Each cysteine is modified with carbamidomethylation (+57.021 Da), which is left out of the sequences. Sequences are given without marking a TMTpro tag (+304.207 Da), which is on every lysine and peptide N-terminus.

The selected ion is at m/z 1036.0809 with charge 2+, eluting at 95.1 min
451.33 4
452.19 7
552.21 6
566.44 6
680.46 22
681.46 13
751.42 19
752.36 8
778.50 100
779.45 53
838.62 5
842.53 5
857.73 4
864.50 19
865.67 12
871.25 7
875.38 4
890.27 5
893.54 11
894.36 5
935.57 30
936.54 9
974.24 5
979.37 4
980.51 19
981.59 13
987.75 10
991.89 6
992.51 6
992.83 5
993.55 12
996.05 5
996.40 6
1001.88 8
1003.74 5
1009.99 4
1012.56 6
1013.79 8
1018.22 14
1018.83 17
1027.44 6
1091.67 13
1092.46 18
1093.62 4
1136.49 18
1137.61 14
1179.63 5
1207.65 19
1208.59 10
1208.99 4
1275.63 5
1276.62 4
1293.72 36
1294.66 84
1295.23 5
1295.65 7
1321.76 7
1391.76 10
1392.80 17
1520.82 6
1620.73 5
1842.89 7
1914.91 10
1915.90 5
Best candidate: FLDALAGVSDPETK
Assignment confidence: 99%
Monoisotopic mass: 2070.1494 Da; Share of listed intensity explained: 59%; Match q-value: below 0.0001; Protein match: GMP synthase [glutamine-hydrolyzing] (guaA, A0A291QE45); Position in protein: 291-304; Protein's organism: Streptomyces formicae
Ions assigned: 451.33 (y1); 452.19 (b1); 680.46 (b3); 681.46 (y3); 751.42 (b4); 752.36 (b4 13C); 778.50 (y4); 779.45 (y4 13C); 864.50 (b5); 865.67 (b5 13C); 893.54 (y5); 894.36 (y5 13C); 935.57 (b6); 936.54 (b6 13C); 980.51 (y6); 981.59 (y6 13C); 992.51 (b7); 1091.67 (b8); 1136.49 (y8); 1137.61 (y8 13C); 1207.65 (y9); 1208.59 (y9 13C); 1275.63 (b10-H2O); 1276.62 (b10-H2O 13C); 1293.72 (b10); 1391.76 (y11); 1620.73 (b13)

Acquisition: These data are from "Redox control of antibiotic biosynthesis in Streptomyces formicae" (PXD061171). Organism: Streptomyces formicae. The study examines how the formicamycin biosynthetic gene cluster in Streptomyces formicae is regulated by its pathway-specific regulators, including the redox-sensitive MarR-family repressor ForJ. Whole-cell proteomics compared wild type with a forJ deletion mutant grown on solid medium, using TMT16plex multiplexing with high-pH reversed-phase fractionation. Sample details: material: whole-cell biomass; medium: SFM agar; time: 5 days growth. Protein cleavage by trypsin. The mass spectrometer used was Orbitrap Eclipse, with CID as the fragmentation method. Fragment m/z values are accurate only to about 0.5.